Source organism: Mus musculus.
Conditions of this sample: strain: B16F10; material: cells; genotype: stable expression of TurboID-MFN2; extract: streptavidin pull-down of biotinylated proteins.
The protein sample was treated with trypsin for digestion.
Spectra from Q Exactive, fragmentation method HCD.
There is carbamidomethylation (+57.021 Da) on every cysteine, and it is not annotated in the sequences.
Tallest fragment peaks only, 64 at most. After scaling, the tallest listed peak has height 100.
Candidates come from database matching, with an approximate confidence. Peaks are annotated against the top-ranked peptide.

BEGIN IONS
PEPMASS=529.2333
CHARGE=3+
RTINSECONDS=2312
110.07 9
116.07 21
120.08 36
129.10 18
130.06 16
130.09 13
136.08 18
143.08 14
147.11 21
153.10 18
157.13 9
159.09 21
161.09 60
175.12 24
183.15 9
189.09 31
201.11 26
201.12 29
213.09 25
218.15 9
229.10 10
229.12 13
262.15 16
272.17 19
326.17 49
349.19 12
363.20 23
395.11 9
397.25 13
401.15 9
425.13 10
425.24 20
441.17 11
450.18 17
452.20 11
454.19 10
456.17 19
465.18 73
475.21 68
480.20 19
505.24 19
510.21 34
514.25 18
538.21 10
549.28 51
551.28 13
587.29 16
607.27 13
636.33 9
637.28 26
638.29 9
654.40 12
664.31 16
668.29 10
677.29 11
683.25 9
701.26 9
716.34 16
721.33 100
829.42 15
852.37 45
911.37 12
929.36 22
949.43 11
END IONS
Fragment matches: 721.33 [y6], 475.21 [y8++], 161.09 [a2], 549.28 [y4], 852.37 [y7], 510.21 [a5], 189.09 [b2], 637.28 [b6], 175.12 [y1], 363.20 [y3], 159.09 [imm W], 262.15 [y2], 664.31 [y5], 949.43 [y8], 677.29 [PD(al)LVPM internal], 425.13 [b4], 538.21 [b5], 401.15 [PMGD internal]
Rank 1: TSPDLVPMGDWTSR with an aluminium ion in place of three protons (+23.958 Da) (unlocalised), 0.90
Protein: AP-2 complex subunit alpha-2 (Ap2a2, P17427)
Neutral mass: 1584.678 Da